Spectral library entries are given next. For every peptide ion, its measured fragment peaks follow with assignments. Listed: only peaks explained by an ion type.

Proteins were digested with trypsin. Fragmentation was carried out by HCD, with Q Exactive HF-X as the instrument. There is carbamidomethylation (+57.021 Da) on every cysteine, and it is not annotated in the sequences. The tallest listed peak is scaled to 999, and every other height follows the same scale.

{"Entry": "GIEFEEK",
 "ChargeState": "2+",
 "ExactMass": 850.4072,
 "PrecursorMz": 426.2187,
 "ions": [[102.057, 74, "imm(E)"], [120.083, 33, "imm(F)"], [129.105, 118, "y_1-H2O"], [130.088, 72, "y_1-NH3"], [143.120, 999, "a_2"], [147.115, 127, "y_1"], [171.116, 182, "b_2"], [258.149, 144, "y_2-H2O"], [276.159, 146, "y_2"], [387.193, 90, "y_3-H2O"], [405.204, 52, "y_3"], [406.165, 45, "int EFE"], [552.276, 139, "y_4"], [663.306, 138, "y_5-H2O"], [681.318, 326, "y_5"]]}
Certainty: 99%

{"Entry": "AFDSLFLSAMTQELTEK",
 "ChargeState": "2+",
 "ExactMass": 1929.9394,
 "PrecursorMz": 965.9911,
 "ions": [[120.082, 464, "imm(F)"], [191.121, 178, "a_2"], [219.116, 224, "b_2"], [334.142, 195, "b_3"], [377.207, 199, "y_3"], [403.166, 200, "b_4-H2O"], [421.178, 151, "b_4"], [490.292, 137, "y_4"], [506.267, 193, "a_5"], [516.253, 173, "b_5-H2O"], [534.262, 237, "b_5"], [619.341, 194, "y_5"], [663.316, 125, "b_6-H2O"], [681.339, 221, "b_6"], [747.394, 158, "y_6"], [794.424, 162, "b_7"], [848.443, 301, "y_7"], [979.477, 450, "y_8"], [1050.532, 521, "y_9"], [1137.564, 999, "y_10"], [1250.649, 597, "y_11"], [1397.715, 583, "y_12"]]}
Certainty: 99%

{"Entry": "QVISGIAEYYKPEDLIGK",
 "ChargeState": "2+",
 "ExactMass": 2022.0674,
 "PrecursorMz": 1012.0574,
 "ions": [[129.104, 141, "y_1-H2O"], [147.115, 90, "y_1"], [186.127, 73, "y_2-H2O"], [200.142, 522, "a_2"], [204.137, 551, "y_2"], [210.127, 111, "b_2-H2O"], [228.138, 613, "b_2"], [258.150, 62, "int ISG"], [317.224, 226, "y_3"], [323.213, 130, "b_3-H2O"], [324.195, 122, "b_3-NH3"], [329.188, 60, "int SGIA"], [341.224, 284, "b_3"], [410.245, 57, "b_4-H2O"], [411.232, 62, "b_4-NH3"], [428.258, 76, "b_4"], [430.308, 203, "y_4"], [455.221, 101, "int PEDL"], [467.269, 132, "b_5-H2O"], [468.253, 126, "b_5-NH3"], [485.279, 242, "b_5"], [545.338, 74, "y_5"], [568.306, 60, "int PEDLI"], [570.373, 111, "a_6"], [580.356, 62, "b_6-H2O"], [581.340, 145, "b_6-NH3"], [598.365, 142, "b_6"], [652.377, 100, "b_7-NH3"], [669.408, 76, "b_7"], [713.384, 66, "y_12^2"], [753.427, 65, "y_7-H2O"], [771.436, 683, "y_7"], [781.419, 64, "b_8-NH3"], [841.950, 195, "y_15^2"], [898.489, 315, "y_16^2"], [899.532, 261, "y_8"], [948.028, 50, "y_17^2"], [1003.053, 437, "precursor-H2O^2"], [1003.546, 999, "precursor-NH3^2"], [1062.598, 254, "y_9"], [1124.570, 54, "b_10"], [1225.665, 278, "y_10"], [1354.706, 205, "y_11"], [1425.747, 480, "y_12"], [1538.832, 83, "y_13"], [1593.807, 63, "b_14"], [1595.856, 148, "y_14"], [1682.884, 251, "y_15"], [1795.981, 87, "y_16"]]}
Certainty: 99%

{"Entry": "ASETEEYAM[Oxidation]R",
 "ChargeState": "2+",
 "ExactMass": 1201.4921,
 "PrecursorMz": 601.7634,
 "ions": [[102.057, 629, "imm(E)"], [131.083, 263, "a_2"], [136.077, 627, "imm(Y)"], [141.068, 620, "b_2-H2O"], [159.079, 641, "b_2"], [175.121, 352, "y_1"], [270.112, 487, "b_3-H2O"], [393.198, 470, "y_3"], [492.259, 319, "y_4-CH4SO"], [556.263, 633, "y_4"], [621.305, 372, "y_5-CH4SO"], [685.306, 999, "y_5"], [750.355, 440, "y_6-CH4SO"], [814.346, 673, "y_6"], [851.407, 433, "y_7-CH4SO"], [915.399, 885, "y_7"]]}
Certainty: 99%